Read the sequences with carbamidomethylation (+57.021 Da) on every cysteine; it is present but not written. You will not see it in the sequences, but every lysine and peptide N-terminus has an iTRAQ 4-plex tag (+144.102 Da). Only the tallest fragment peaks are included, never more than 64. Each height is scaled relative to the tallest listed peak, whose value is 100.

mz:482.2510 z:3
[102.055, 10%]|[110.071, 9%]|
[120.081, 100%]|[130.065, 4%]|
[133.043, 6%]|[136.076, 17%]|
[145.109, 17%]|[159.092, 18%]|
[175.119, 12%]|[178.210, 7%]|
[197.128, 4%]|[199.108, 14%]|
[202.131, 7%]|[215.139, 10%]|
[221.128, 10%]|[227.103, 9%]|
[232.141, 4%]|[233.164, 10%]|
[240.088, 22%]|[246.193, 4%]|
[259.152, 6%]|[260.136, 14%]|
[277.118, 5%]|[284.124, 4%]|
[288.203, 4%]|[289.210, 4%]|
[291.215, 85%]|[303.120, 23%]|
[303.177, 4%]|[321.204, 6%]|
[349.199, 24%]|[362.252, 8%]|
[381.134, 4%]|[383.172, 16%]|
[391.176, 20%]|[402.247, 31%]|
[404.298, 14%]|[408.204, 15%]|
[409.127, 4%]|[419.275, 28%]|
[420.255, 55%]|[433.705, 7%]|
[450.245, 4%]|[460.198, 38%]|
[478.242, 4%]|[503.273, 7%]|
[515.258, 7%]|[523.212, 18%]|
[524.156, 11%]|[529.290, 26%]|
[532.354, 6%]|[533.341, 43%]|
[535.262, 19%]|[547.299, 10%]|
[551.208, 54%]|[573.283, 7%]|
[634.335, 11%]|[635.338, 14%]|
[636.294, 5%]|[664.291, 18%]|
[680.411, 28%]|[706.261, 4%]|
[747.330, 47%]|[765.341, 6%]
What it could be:
* DMCLTFLEK (confidence 0.99)
Molecular formula: C58[13C]6H105N13[15N]2O18S2; Matched intensity: 54%; Cleavages seen: 8 of 8; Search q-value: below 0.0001; From protein: Ankyrin repeat and EF-hand domain-containing protein 1 (Ankef1, Q9D2J7); Neutral mass: 1443.731 Da; Order not fixed by the main ion series: none
Annotation: 102.06: imm E; 120.08: imm F; 133.04: imm C(cam); 145.11: cleaved tag; 197.13: int(LT-H2O); 215.14: int(LT); 232.14: a1; 260.14: b1; 291.22: y1; 391.18: b2; 402.25: y2-H2O; 420.26: y2; 523.21: a3; 533.34: y3; 551.21: b3; 636.29: a4; 664.29: b4; 680.41: y4; 747.33: b5-H2O; 765.34: b5

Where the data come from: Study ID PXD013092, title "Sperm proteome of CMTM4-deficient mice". Taxon: Mus musculus. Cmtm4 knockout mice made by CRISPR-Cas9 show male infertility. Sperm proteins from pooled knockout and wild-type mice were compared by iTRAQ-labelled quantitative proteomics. Recorded for this sample: material: sperm; itraq mix: Cmtm4 knockout and wild type. The sample was digested using trypsin. Acquired on Q Exactive.